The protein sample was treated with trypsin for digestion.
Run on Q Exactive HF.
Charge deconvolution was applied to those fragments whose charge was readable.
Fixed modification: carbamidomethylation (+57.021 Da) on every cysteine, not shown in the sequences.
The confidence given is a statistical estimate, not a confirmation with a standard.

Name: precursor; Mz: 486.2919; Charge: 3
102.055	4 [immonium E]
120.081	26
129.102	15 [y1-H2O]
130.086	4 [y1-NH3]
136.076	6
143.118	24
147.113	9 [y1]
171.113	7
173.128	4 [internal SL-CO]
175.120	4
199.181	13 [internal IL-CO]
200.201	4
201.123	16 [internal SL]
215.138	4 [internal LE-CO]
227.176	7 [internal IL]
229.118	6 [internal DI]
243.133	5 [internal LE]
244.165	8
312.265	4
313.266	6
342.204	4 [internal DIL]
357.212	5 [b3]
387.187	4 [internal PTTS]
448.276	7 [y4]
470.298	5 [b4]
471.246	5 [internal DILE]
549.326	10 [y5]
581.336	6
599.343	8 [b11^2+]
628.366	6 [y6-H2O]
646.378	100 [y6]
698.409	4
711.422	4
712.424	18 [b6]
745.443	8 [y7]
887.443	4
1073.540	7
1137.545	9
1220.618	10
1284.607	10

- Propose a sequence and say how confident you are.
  {"IKDILEVPTTSLK": 0.98}

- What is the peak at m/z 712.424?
  It is b6 at m/z 712.424: the first 6 residues (IKDILE), charge 1+.

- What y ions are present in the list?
  y1, y4, y5, y6 and y7.

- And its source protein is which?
  Hexokinase-1 (HXK1, Q42525), residues 378 to 390.